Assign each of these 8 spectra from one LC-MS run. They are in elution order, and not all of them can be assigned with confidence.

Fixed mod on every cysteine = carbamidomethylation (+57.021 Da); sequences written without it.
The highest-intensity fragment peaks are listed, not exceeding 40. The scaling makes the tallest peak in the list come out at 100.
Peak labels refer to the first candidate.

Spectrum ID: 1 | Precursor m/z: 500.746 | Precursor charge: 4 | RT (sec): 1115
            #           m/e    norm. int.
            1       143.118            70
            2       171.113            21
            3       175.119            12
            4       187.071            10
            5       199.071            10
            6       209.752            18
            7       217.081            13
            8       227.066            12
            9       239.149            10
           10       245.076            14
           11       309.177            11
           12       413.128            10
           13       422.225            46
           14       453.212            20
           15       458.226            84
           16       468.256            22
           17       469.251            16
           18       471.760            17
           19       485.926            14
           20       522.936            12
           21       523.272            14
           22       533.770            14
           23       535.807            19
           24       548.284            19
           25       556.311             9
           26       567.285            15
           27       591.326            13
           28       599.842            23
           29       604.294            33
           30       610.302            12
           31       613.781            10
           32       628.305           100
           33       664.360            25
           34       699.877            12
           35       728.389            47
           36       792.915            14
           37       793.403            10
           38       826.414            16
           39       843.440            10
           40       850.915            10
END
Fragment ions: nothing assigned
First choice: none found

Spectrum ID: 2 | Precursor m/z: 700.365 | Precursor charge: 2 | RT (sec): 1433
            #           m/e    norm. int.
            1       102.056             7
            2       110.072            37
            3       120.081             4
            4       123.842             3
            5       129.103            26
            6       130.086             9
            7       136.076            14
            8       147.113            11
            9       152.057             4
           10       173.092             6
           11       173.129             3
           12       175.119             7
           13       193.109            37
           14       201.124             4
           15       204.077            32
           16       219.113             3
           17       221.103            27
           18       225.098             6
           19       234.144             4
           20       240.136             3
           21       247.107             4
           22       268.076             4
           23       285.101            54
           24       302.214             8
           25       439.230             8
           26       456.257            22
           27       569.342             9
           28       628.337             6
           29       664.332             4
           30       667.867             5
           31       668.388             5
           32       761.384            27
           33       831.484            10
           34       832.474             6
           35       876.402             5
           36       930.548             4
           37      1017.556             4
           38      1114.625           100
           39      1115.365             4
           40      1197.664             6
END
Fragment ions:
  110.072 immonium H
  136.076 immonium Y
  175.119 y1
  221.103 b2-64
  285.101 b2
  439.230 y4-17
  456.257 y4
  569.342 y5
  667.867 parent-64(2+)
  930.548 y8
  1114.625 y10
  1197.664 y11-64
First choice: HM(+15.99)PSVYVLPPSR picked at isotope +1, probability 0.98
Molecular formula: C63H99N17O17S

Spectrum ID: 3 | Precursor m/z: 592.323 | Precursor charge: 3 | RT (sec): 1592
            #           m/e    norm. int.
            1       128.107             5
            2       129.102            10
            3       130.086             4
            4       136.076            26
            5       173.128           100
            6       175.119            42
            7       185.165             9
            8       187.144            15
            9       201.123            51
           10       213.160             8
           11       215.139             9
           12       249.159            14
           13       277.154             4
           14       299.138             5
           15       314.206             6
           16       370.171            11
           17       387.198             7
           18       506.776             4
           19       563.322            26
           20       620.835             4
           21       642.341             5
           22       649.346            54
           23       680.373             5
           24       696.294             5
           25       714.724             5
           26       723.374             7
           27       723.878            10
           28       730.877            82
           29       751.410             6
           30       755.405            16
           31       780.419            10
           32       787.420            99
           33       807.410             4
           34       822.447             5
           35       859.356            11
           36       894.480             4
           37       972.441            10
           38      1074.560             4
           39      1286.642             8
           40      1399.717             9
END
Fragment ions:
  136.076 immonium Y
  173.128 a2
  175.119 y1
  185.165 internal-VI-28
  201.123 b2
  213.160 internal-VI
  249.159 internal-IY-28
  277.154 internal-IY
  314.206 b3
  370.171 y3-17
  387.198 y3
  620.835 y11(2+)
  649.346 y12(2+)
  730.877 y13(2+)
  755.405 y7
  787.420 y14(2+)
  894.480 y8-17
First choice: TVIYGNSKRPTGIPDR picked at isotope +1, probability 0.90
Molecular formula: C77H128N24O24

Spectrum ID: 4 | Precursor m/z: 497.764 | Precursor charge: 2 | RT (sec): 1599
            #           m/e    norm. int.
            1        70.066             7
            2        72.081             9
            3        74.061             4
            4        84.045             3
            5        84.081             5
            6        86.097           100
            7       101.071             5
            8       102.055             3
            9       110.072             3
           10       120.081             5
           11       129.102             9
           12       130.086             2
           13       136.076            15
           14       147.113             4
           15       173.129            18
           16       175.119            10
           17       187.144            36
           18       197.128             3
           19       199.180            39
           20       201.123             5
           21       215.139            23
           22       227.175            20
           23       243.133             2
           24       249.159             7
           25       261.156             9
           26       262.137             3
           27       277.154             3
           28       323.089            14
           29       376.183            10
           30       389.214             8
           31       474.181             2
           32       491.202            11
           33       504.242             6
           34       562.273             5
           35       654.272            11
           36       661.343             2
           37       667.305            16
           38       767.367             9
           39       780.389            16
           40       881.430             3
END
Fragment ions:
  84.081 immonium K-17
  86.097 immonium L/I
  129.102 y1-18
  130.086 y1-17
  136.076 immonium Y
  147.113 y1
  199.180 a2
  227.175 b2
  249.159 internal-IY-28
  262.137 y2
  277.154 internal-IY
  376.183 y3
  474.181 y4-17
  654.272 y5
First choice: LLIYDNDK picked at isotope +1, probability 0.90
Molecular formula: C45H72N10O15

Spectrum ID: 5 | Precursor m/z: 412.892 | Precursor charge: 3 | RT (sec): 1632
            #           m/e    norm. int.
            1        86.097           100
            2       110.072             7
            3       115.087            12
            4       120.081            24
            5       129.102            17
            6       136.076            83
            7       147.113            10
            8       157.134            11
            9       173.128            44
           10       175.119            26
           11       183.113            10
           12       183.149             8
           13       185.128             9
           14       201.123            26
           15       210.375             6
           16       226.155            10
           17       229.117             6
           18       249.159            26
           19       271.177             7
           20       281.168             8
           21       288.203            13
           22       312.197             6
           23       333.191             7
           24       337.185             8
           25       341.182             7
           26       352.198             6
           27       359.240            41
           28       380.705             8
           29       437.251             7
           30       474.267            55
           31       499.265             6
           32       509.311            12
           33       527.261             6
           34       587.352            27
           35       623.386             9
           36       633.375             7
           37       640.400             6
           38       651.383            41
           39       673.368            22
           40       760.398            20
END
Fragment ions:
  86.097 immonium L/I
  129.102 y1-18
  136.076 immonium Y
  147.113 y1
  249.159 a2
  333.191 y2
  337.185 y5(2+)
  341.182 internal-PDK
  380.705 y6(2+)
  437.251 y7(2+)
  527.261 internal-PDKW
  673.368 y5
  760.398 y6
First choice: YLSLSPDKWK, probability 0.80

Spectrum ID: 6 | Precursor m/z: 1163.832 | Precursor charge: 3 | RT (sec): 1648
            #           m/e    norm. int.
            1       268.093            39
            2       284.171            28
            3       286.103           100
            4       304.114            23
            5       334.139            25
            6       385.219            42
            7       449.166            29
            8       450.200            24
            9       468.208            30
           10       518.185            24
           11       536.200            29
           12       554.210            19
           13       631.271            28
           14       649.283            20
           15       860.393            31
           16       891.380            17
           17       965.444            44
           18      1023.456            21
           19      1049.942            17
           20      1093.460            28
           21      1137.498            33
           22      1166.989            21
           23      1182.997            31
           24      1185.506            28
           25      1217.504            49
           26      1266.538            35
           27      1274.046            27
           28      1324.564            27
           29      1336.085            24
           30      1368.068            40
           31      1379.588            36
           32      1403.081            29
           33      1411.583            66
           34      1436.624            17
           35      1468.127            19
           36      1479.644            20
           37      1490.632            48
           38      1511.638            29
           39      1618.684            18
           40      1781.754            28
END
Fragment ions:
  284.171 y2
  286.103 b3-18
  304.114 b3
  385.219 y3
  449.166 b4-18
  536.200 b5-18
  554.210 b5
  649.283 b6-18
  860.393 y7
  891.380 y14(2+)
  1023.456 y8
  1049.942 y17(2+)
  1093.460 y18(2+)
  1137.498 y9
  1185.506 y20-64(2+)
  1217.504 y20(2+)
  1266.538 y10
  1274.046 y21(2+)
  1324.564 y22(2+)
  1336.085 y23-64(2+)
  1368.068 y23(2+)
  1403.081 y24-17(2+)
  1468.127 y25(2+)
  1490.632 y12
  1618.684 y13
  1781.754 y14
First choice: DSTYSLSSTLTM(+15.99)SSTEYQSHENYSCEVTHK picked at isotope +1, probability 0.99
Molecular formula: C144H218N38O59S2

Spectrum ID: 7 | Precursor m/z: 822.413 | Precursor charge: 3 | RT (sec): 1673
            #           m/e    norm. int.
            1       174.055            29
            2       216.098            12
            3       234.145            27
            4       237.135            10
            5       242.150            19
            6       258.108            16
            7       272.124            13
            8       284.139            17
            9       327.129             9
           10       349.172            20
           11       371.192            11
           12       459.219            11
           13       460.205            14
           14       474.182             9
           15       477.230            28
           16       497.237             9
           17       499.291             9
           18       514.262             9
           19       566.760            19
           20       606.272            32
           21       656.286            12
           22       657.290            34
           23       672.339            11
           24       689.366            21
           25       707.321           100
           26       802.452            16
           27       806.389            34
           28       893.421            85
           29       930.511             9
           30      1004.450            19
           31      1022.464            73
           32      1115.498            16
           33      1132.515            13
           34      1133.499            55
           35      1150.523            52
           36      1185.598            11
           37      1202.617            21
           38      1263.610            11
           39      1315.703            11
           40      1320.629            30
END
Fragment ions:
  216.098 internal-NT
  234.145 y2
  242.150 internal-IQ
  258.108 internal-QE
  272.124 internal-VDG
  349.172 y3
  371.192 internal-IQE
  459.219 y4-18
  460.205 y4-17
  474.182 internal-TEQD
  477.230 y4
  514.262 b9-17(2+)
  566.760 y10-18(2+)
  606.272 y5
  672.339 b6-17
  689.366 b6
  707.321 y6
  802.452 b7
  806.389 y7
  893.421 y8
  930.511 b8
  1004.450 y9-18
  1022.464 y9
  1132.515 y10-18
  1133.499 y10-17
  1150.523 y10
  1185.598 b11-17
  1202.617 b11
  1263.610 y11
  1315.703 b12
  1320.629 y12
First choice: W(+3.99)KVDGVIQNTGIQESVTEQDSK, probability 0.85
Molecular formula: C104H169N29O40

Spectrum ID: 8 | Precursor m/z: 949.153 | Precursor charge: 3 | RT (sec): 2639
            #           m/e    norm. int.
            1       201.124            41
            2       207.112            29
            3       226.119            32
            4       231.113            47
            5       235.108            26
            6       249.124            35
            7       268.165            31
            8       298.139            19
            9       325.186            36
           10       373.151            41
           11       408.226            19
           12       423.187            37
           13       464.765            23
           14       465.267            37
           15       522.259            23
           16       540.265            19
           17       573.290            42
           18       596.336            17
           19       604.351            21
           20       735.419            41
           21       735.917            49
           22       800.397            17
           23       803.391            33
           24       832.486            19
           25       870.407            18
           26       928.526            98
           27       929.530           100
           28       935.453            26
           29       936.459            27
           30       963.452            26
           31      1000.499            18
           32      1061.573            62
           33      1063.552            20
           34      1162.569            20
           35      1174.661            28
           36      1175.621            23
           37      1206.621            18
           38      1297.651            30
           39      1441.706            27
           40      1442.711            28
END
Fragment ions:
  207.112 a2
  235.108 b2
  1061.573 y9
  1174.661 y10
First choice: SFAQAQSHIFVETSHITNALTWLSR picked at isotope +1, probability 0.55

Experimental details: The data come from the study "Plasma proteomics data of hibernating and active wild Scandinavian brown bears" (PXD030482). The sample under study is from Ursus arctos arctos. The sample: material: blood plasma (EDTA); extract: 50K MWCO filter permeate. Enzymatic digestion was performed using trypsin. Precursors were fragmented using HCD; instrument: Q Exactive HF.